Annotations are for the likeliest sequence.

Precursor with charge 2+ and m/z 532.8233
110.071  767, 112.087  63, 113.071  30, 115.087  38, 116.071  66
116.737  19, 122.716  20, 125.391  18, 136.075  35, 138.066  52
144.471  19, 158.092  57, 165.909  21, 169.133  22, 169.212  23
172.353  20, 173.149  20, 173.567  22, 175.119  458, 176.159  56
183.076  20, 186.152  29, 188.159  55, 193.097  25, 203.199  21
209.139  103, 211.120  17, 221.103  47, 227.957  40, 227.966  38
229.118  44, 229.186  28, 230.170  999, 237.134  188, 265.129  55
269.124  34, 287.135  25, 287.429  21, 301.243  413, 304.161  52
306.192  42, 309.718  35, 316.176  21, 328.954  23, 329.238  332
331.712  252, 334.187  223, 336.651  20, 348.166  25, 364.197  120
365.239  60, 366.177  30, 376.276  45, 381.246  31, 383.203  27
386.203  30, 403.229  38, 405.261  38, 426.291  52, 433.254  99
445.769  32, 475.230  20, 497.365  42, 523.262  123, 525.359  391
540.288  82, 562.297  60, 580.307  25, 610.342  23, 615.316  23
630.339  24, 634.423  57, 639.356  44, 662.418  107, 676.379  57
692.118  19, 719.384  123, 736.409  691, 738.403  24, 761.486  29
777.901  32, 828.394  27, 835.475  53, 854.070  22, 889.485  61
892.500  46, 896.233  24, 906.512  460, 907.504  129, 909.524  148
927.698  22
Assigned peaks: y1+ = 175.119; y2+ = 304.161; y3+ = 403.229; y4+ = 540.288; y5+ = 639.356; y6+ = 736.409; b1+ = 329.238; b2+ = 426.291; b3+ = 525.359; b4+ = 662.418; b4++ = 331.712; b5+ = 761.486; b5++ = 381.246; b6++ = 445.769; y1-NH3+ = 158.092; y2-NH3+ = 287.135; y3-NH3+ = 386.203; y4-NH3+ = 523.262; y6-NH3+ = 719.384; a1+ = 301.243; a3+ = 497.365; a4+ = 634.423; internal VH-CO = 209.139; internal VE = 229.118; internal VH = 237.134; internal PVH = 334.187; internal HVE-H2O = 348.166; internal HVE = 366.177; internal PVHV = 433.254; internal PVHVE = 562.297; imm(H) = 110.071; imm(R-NH3) = 112.087; tag ion = 230.170
Suggested sequence: (+229.16)-VPVHVER [0.99]
Formula: C45[13C]4H82N13[15N]O12 | Calculated monoisotopic mass: 1063.6341 Da | Intensity explained: 70% | Bonds covered: 6 of 6 | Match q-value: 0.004

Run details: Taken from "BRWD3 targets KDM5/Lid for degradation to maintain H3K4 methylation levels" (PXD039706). In terms of species, the sample is from Drosophila melanogaster. The peptides result from digestion with trypsin. Spectra were acquired by HCD fragmentation; the instrument was Orbitrap Fusion.